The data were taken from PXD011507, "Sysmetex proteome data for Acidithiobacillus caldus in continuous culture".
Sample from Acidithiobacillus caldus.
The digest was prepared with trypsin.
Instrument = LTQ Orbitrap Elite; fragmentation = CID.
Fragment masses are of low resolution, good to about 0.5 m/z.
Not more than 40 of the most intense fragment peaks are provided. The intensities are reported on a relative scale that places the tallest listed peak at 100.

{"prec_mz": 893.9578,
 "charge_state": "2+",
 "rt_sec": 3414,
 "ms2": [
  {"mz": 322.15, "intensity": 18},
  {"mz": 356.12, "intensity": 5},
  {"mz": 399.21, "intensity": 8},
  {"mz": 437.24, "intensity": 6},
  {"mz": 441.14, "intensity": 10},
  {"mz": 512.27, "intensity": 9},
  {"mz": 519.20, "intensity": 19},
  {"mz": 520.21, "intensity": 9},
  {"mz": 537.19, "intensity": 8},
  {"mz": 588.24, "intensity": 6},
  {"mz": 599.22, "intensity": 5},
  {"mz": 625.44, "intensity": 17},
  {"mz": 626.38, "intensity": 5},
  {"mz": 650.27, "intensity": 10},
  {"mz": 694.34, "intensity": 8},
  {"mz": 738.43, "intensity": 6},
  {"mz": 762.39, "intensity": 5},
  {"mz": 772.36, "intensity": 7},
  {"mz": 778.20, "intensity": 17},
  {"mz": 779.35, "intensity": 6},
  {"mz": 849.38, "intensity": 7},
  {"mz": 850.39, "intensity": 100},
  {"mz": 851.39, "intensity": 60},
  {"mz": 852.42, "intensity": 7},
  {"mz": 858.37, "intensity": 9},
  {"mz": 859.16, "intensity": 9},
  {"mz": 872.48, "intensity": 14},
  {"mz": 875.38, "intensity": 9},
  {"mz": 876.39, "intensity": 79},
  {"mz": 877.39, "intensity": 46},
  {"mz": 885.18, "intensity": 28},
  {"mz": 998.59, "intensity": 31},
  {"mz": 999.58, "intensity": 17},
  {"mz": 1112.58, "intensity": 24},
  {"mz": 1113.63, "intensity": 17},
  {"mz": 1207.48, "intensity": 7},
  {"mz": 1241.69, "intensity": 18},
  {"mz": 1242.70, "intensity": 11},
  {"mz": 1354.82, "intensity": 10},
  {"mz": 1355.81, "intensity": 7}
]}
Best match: MTAELENPYILLHDK
How sure: near certain, 99%
Formula: C80H127N19O25S; Theoretical neutral mass: 1785.8971 Da; Precursor mass error: +2.2 ppm; Bond coverage: 9 of 14; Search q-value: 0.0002; Source protein: Chaperonin GroEL (groEL, A0A1E7YW66); Position in protein: 211-225; Protein's organism: Acidithiobacillus caldus; Precursor neutral mass: 1785.901 Da
Ion assignments:
y3: 399.21
y4: 512.27
y5: 625.44
y6: 738.43
y8: 998.59
y9: 1112.58
y10: 1241.69
y11: 1354.82
y13^2+: 778.20
b7-NH3: 772.36
precursor-H2O^2+: 885.18
y5 iso1: 626.38
y8 iso1: 999.58
y9 iso1: 1113.63
y10 iso1: 1242.70
y11 iso1: 1355.81